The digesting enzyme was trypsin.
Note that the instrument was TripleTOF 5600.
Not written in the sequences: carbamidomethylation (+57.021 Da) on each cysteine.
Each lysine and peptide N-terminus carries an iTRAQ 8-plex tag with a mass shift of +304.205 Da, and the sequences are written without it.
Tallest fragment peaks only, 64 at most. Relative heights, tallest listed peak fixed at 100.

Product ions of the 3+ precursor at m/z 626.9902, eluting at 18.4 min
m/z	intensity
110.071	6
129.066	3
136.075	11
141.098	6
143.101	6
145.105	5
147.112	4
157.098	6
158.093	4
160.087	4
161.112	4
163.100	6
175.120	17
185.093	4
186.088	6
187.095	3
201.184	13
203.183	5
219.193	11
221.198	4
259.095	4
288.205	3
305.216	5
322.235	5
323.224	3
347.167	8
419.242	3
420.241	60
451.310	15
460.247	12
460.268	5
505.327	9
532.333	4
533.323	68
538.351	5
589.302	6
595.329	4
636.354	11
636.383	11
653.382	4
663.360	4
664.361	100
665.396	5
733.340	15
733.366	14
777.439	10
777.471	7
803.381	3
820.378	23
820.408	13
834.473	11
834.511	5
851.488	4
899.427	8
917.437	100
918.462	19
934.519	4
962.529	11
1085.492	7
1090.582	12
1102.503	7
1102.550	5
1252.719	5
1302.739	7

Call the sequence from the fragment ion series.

The precursor m/z of 626.9902 at charge 3+ translates to a neutral mass of 1877.949 Da.

Reading from the C-terminal end, the y series starts at water plus a proton (19.018):
y1 175.120: +156.102 = R
y3 347.167: +172.047 = a gap that may be D + G (this step gives no order)
y4 460.247: +113.080 = L/I
y5 589.302: +129.055 = E
y7 733.340: +144.038 = a gap that may be G + S (this step gives no order)
y8 820.378: +87.038 = S
y9 917.437: +97.059 = P
y11 1102.503: +185.066 = a gap that may be A + N, or G + Q (this step gives no order)
The last y ion falls 776.45 short of MH+, which corresponds to a gap, not read here

b series, reading in from the N-terminus, initial value a proton (1.007):
b1 420.241: +419.234 = D with the terminal +304.21
b2 533.323: +113.082 = L/I
b3 664.361: +131.038 = M
b4 777.439: +113.078 = L/I
b5 834.473: +57.034 = G
b6 962.529: +128.056 = Q

Partial sequence: DLMLGQPS{144.038}EL{172.047}R. I and L are not distinguished.

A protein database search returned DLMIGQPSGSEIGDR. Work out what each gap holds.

GS accounts for the 144.038 gap (calc. 144.053).
GD accounts for the 172.047 gap (calc. 172.048).
The whole peptide comes to 1877.946 Da, against 1877.949 measured.

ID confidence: 0.99
Labelled peaks: 175.120 is y1 +R, 347.167 is y3 +GD, 460.247 is y4 +I, 589.302 is y5 +E, 733.340 is y7 +GS, 820.378 is y8 +S, 917.437 is y9 +P, 1102.503 is y11 +GQ, 420.241 is b1 +D, 533.323 is b2 +L, 664.361 is b3 +M, 777.439 is b4 +I, 834.473 is b5 +G, 962.529 is b6 +Q, 158.093 is y1-17, 899.427 is y9-18, 1085.492 is y11-17, 505.327 is a2, 157.098 is internal-PS-28, 185.093 is internal-PS, 186.088 is internal-GQ